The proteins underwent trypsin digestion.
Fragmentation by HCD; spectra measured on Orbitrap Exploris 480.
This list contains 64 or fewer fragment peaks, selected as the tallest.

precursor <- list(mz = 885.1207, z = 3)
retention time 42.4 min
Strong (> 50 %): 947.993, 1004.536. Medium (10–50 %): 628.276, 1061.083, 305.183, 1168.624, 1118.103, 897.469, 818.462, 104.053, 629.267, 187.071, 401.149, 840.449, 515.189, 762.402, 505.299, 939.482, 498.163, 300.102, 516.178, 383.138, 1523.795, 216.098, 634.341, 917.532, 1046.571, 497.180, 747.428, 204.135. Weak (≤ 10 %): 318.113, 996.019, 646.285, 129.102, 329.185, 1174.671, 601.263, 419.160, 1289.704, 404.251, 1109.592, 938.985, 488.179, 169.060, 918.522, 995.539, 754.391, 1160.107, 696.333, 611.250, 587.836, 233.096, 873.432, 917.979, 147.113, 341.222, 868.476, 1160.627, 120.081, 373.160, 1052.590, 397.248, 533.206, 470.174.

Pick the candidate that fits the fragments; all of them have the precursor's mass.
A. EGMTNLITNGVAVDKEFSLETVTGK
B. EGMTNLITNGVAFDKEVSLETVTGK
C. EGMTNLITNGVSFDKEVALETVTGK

Candidate C: EGMTNLITNGVSFDKEVALETVTGK.

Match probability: 99%
Peak assignments: 147.113 y1 | 204.135 y2 | 305.183 y3 | 404.251 y4 | 505.299 y5 | 634.341 y6 | 747.428 y7 | 818.462 y8 | 917.532 y9 | 1046.571 y10 | 1174.671 y11 | 587.836 y11++ | 1289.704 y12 | 1523.795 y14 | 762.402 y14++ | 840.449 y16++ | 897.469 y17++ | 947.993 y18++ | 1004.536 y19++ | 1061.083 y20++ | 1118.103 y21++ | 1168.624 y22++ | 187.071 b2 | 318.113 b3 | 419.160 b4 | 533.206 b5 | 646.285 b6 | 129.102 y1-H2O | 938.985 y18-H2O++ | 939.482 y18-NH3++ | 995.539 y19-H2O++ | 996.019 y19-NH3++ | 1109.592 y21-NH3++ | 1160.107 y22-NH3++ | 169.060 b2-H2O | 300.102 b3-H2O | 401.149 b4-H2O | 515.189 b5-H2O | 516.178 b5-NH3 | 628.276 b6-H2O | 629.267 b6-NH3 | 216.098 int TN | 233.096 int MT | 329.185 int TNL | 104.053 M immonium | 120.081 F immonium